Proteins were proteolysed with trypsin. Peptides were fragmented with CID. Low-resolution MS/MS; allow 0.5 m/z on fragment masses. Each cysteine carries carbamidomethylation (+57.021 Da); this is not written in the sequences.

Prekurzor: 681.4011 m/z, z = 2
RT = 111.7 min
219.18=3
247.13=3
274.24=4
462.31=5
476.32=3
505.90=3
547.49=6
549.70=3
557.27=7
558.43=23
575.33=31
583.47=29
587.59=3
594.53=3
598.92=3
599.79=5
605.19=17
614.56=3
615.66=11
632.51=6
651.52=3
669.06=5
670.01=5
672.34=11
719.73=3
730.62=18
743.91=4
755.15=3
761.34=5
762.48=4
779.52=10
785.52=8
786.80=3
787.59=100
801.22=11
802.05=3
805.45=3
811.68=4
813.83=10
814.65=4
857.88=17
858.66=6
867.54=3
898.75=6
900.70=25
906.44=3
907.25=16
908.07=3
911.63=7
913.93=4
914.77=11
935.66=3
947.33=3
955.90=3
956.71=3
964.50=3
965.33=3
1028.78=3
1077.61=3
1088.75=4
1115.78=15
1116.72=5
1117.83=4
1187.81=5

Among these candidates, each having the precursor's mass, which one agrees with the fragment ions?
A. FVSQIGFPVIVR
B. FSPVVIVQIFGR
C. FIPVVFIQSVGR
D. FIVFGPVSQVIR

Choice A (FVSQIGFPVIVR).

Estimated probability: 99%
Explained peaks: 219.18 a2; 274.24 y2; 462.31 b4; 547.49 a5; 558.43 b5-NH3; 575.33 b5; 583.47 y5; 632.51 b6; 672.34 precursor-H2O 2+; 730.62 y6; 779.52 b7; 787.59 y7; 900.70 y8; 1028.78 y9; 1088.75 b10; 1115.78 y10; 1116.72 y10 iso1; 1187.81 b11